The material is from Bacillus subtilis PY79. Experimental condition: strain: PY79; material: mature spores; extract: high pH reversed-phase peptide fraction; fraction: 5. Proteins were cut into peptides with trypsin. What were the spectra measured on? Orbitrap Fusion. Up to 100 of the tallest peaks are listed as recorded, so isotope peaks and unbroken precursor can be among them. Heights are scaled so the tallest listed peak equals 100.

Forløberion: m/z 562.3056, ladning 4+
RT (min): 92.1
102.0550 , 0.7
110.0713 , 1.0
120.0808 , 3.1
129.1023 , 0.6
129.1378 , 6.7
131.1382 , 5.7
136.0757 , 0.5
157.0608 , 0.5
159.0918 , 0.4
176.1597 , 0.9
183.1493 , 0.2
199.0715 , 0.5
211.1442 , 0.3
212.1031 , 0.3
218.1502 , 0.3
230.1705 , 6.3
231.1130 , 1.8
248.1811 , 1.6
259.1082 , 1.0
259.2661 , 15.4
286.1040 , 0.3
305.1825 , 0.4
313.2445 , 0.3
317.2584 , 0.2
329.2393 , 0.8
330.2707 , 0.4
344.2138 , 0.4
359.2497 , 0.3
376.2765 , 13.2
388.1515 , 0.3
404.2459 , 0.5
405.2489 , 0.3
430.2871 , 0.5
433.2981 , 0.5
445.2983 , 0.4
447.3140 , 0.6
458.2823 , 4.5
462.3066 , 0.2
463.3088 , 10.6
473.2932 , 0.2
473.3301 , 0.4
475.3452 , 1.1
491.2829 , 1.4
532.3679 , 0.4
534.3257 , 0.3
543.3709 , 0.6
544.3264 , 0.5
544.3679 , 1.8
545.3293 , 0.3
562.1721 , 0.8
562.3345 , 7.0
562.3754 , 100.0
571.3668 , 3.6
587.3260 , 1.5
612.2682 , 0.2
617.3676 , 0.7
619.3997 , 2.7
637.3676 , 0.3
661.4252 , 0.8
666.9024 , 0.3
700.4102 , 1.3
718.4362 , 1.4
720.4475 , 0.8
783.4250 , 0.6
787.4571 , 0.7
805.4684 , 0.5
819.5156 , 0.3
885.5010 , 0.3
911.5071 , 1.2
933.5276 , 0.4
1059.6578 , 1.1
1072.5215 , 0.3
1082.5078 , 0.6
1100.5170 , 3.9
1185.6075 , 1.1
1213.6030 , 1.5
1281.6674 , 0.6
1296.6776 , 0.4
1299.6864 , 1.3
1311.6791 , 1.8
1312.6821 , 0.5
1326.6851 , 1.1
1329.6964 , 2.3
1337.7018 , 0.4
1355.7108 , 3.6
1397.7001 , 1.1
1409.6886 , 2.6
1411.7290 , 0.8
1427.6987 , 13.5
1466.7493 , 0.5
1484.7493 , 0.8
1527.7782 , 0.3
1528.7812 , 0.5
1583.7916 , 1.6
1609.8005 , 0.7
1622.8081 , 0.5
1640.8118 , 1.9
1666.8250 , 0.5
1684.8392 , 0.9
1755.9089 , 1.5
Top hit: [+229.1629]-VEIFSAGEIVDVTGVSK[+229.1629] plus a calcium ion in place of two protons (+37.947 Da), site not determined
Estimated probability: 0.90
Other possibilities: nothing close
Annotation: immonium E 102.0550; immonium F 120.0808; tag reporter 129.1378; tag reporter 131.1382; cleaved tag 230.1705; b1 329.2393; y1-NH3 359.2497; y1 376.2765; a2 430.2871; y2-H2O 445.2983; b2 458.2823; y2 463.3088; a3 543.3709; y3-H2O 544.3679; b3 571.3668; y4 619.3997; b4 718.4362; y5 720.4475; b5-H2O 787.4571; b5 805.4684; y6 819.5156; b7 933.5276; a8 1072.5215; b8-H2O 1082.5078; b8 1100.5170; a9 1185.6075; b9 1213.6030; b11-H2O 1409.6886; b11 1427.6987; y13 1528.7812; b13-H2O 1609.8005; b14-H2O 1666.8250; b14 1684.8392